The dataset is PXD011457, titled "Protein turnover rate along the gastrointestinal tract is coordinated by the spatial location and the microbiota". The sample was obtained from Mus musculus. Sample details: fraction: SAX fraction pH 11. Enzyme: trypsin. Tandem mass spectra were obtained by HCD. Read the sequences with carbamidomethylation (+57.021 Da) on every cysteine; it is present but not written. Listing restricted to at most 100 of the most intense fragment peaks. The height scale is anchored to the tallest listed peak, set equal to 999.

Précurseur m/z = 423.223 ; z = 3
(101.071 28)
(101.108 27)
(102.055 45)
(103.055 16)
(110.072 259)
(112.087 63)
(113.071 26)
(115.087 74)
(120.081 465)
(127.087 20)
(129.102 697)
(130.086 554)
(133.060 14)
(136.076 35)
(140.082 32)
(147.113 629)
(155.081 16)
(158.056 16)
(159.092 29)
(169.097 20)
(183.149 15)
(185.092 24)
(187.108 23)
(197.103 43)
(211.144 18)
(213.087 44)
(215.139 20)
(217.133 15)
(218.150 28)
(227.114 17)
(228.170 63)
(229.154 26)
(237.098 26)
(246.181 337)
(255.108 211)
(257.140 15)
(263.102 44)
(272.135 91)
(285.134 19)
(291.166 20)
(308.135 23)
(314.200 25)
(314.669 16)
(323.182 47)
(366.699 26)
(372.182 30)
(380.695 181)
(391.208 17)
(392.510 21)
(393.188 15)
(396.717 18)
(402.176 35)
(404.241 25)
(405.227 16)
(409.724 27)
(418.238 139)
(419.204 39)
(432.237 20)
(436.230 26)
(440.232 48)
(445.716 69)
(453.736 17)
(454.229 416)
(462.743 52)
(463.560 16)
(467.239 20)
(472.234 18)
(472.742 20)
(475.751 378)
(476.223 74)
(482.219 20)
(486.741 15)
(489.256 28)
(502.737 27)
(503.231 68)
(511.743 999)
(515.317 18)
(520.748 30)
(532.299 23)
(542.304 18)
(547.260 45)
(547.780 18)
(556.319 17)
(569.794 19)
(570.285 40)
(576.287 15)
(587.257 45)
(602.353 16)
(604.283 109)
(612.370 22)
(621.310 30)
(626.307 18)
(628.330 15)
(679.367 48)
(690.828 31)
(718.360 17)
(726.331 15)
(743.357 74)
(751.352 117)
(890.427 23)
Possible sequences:
- DRFQGRFDVK | very strong
Elemental formula: C56H86N18O16
Cleavages seen: 8 of 9
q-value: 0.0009
Protein: Sodium/potassium-transporting ATPase subunit beta-1 (Atp1b1, P14094)
Position in protein: 290-299
Species: Mus musculus
Precursor neutral mass: 1266.647 Da
What each peak is: 511.74 is b8 2+ | 129.10 is y1-H2O | 147.11 is y1 | 130.09 is y1-NH3 | 120.08 is immonium F | 454.23 is b7 2+ | 246.18 is y2 | 255.11 is b2-NH3 | 380.70 is b6 2+ | 604.28 is b5 | 272.14 is b2 | 476.22 is int GRFD | 743.36 is b6-NH3 | 445.72 is b7-NH3 2+ | 503.23 is b8-NH3 2+ | 228.17 is y2-H2O | 112.09 is immonium R-NH3 | 547.26 is b4 | 587.26 is b5-NH3 | 263.10 is int FD | 419.20 is b3 | 402.18 is b3-NH3 | 372.18 is b6-NH3 2+ | 101.07 is immonium Q | 489.26 is int RFQG | 502.74 is b8-H2O 2+ | 101.11 is immonium K | 229.15 is y2-NH3 | 890.43 is b7-NH3 | 432.24 is int RFQ | 391.21 is a3 | 576.29 is a5